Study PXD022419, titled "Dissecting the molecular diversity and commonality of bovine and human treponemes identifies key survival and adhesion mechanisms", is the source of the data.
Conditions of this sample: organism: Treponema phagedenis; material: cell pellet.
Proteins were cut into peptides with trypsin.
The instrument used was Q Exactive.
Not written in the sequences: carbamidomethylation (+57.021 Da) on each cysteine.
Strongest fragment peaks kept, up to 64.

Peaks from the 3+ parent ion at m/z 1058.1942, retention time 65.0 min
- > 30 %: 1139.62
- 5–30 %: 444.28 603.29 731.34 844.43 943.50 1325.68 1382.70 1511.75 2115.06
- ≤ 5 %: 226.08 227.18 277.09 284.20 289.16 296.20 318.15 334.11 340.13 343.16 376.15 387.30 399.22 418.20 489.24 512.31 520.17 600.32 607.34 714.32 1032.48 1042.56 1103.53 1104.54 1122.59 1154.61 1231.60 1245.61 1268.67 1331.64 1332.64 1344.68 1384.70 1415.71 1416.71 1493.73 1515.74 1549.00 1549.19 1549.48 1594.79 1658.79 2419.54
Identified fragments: 289.16 [y3 +GGR], 418.20 [y4 +E], 489.24 [y5 +A], 603.29 [y6 +N], 731.34 [y7 +Q], 844.43 [y8 +I], 943.50 [y9 +V], 1042.56 [y10 +V], 1139.62 [y11 +P], 1268.67 [y12 +E], 1325.68 [y13 +G], 1382.70 [y14 +G], 1511.75 [y15 +E], 1658.79 [y16 +M(+15.99)], 227.18 [b2 +II], 284.20 [b3 +G], 512.31 [b5 +ID], 1245.61 [b12], 1344.68 [b13 +V], 1415.71 [b14 +A], 714.32 [y7-NH3], 1122.59 [y11-NH3], 1493.73 [y15-H2O], 1594.79 [y16-CH4SO], 277.09 [int(M(+15.99)E)], 296.20 [int(PVV)], 318.15 [int(AVM(+15.99))], 334.11 [int(M(+15.99)EG)], 376.15 [int(VM(+15.99)E)], 399.22 [int(IGID)], 1416.71 [b14 iso1]
ID: IIGIDLGTTNSCVAVM(+15.99)EGGEPVVIQNAEGGR 99%
Monoisotopic mass: 3171.5540 Da | Precursor mass error: +2.1 ppm | Matched intensity: 82% | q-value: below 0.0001 | Protein: Chaperone protein DnaK (dnaK, A0A0B7GVT9) | Protein positions: 4-34 | Precursor neutral mass: 3171.561 Da | Order not fixed by the main ion series: I4-D5, L6-C12, G29-R31